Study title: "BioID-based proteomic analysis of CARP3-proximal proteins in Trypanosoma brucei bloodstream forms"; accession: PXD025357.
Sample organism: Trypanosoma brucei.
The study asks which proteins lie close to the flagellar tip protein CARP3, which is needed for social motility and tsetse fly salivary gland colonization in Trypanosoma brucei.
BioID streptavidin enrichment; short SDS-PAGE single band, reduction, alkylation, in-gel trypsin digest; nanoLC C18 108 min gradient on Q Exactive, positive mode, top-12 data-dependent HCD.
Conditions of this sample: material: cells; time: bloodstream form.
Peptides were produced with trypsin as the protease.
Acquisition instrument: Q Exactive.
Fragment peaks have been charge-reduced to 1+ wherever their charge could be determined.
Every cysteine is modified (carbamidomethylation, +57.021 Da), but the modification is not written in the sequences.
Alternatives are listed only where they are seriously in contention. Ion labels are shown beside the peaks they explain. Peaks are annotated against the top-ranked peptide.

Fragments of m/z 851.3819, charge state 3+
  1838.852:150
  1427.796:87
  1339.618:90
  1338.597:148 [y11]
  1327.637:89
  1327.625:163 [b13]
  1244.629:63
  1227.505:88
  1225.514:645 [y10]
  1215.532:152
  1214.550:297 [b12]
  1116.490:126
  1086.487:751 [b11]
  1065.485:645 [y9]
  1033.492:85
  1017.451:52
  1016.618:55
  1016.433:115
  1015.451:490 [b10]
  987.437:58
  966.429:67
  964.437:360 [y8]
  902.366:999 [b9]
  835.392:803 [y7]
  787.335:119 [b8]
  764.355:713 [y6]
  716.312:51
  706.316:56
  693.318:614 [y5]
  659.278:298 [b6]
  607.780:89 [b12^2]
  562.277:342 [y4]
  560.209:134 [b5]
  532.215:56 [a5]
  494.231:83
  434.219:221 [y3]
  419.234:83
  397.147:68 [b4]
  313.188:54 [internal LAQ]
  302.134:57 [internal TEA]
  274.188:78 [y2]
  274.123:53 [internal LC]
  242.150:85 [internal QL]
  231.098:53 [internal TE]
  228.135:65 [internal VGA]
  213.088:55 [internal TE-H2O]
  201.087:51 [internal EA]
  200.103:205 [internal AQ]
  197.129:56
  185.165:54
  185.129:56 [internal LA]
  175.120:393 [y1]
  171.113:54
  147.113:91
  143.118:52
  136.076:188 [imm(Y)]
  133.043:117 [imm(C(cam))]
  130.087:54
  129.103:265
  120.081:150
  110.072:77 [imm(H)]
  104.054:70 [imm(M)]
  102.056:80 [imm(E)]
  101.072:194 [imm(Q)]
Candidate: DSHGYVGADLAQLCTEAAMQCVR
Confidence: 99%
Modifications: only the fixed ones; Elemental formula: C104H166N32O37S3; Matched intensity: 81%; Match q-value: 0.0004; Protein: Valosin-containing protein homolog (Tb10.70.1190, Q38B27); Protein positions: 391-413; Measured neutral mass: 2551.124 Da; Order not fixed by the main ion series: D1-G4, G7-A8